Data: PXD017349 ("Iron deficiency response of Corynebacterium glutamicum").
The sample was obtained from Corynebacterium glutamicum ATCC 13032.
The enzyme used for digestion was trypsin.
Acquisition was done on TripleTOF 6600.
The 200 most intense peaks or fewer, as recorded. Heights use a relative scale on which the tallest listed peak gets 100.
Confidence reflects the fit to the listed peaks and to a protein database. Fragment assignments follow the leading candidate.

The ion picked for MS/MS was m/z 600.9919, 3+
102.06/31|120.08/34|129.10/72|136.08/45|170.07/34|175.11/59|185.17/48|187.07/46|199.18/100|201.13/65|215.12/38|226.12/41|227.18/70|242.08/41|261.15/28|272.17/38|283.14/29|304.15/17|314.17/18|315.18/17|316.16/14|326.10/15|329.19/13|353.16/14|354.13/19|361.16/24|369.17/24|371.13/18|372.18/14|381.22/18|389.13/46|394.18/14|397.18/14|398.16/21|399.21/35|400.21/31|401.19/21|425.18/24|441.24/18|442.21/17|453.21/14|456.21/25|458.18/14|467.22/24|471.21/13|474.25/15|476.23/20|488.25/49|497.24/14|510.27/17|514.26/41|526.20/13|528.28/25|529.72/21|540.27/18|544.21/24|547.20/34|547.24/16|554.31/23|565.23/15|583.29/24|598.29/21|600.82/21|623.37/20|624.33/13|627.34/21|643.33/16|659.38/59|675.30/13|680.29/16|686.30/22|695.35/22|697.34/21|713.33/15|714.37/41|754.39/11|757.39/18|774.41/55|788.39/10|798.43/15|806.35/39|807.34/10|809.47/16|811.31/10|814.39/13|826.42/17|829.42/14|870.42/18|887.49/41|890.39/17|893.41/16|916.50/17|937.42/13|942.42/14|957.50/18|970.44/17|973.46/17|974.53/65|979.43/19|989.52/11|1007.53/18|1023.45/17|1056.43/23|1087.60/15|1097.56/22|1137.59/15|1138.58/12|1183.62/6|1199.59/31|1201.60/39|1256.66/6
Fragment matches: 659.38 -> y6, 774.41 -> y7, 887.49 -> y8, 974.53 -> y9, 1087.60 -> y10, 227.18 -> b2, 714.37 -> b7, 1199.59 -> b12, 129.10 -> y1-H2O, 757.39 -> y7-NH3, 957.50 -> y9-NH3, 1256.66 -> y12-NH3, 199.18 -> a2, 102.06 -> imm(E)
Best match: LLVDSGEISIDGNKVNK (prob. 0.90)
Modified residues: none
Theoretical neutral mass: 1799.9629 Da
Bonds covered: 7 of 16
Species: Corynebacterium glutamicum
Precursor neutral mass: 1799.954 Da